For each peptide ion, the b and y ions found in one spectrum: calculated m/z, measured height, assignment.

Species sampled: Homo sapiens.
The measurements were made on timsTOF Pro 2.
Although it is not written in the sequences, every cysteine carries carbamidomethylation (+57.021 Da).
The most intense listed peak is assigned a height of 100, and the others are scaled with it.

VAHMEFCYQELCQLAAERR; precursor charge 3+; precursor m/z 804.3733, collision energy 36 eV
  308.172  50.5 b_3
  331.220  46.7 y_2
  422.243  22.4 y_7^2+
  439.212  70.1 b_4
  502.259  10.3 y_8^2+
  531.300  20.6 y_4
  558.801  62.6 y_9^2+
  568.255  20.6 b_5
  602.337  22.4 y_5
  623.322  46.7 y_10^2+
  715.323  9.3 b_6
  768.883  22.4 y_12^2+
  848.898  49.5 y_13^2+
  922.433  49.5 y_14^2+
  986.954  66.4 y_15^2+
  1052.474  100.0 y_16^2+
  1119.000  58.0 b_18^2+
  1121.004  22.4 y_17^2+
  1156.522  61.7 y_18^2+
  1166.476  19.6 b_9

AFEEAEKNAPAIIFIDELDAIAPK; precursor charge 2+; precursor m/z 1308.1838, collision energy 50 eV
  548.235  86.9 b_5
  856.477  67.2 y_8
  919.416  88.5 b_8
  971.504  18.0 y_9
  990.453  65.6 b_9
  1084.589  100.0 y_10
  1158.543  16.4 b_11
  1271.627  83.6 b_12
  1531.779  59.0 b_14
  1625.915  16.4 y_15

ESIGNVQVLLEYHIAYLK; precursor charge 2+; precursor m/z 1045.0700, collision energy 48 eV
  260.197  20.4 y_2
  423.260  19.4 y_3
  494.297  100.0 y_4
  501.230  36.1 b_5
  600.299  73.1 b_6
  607.381  69.4 y_5
  728.357  11.1 b_7
  744.440  21.3 y_6
  827.426  42.6 b_8
  907.504  32.4 y_7
  940.510  22.2 b_9
  1036.546  66.7 y_8
  1053.594  19.4 b_10
  1149.630  20.4 y_9
  1182.636  9.3 b_11
  1262.714  33.3 y_10
  1361.783  58.3 y_11
  1489.841  41.7 y_12
  1588.910  41.7 y_13
  1595.843  11.1 b_14
  1666.880  44.4 b_15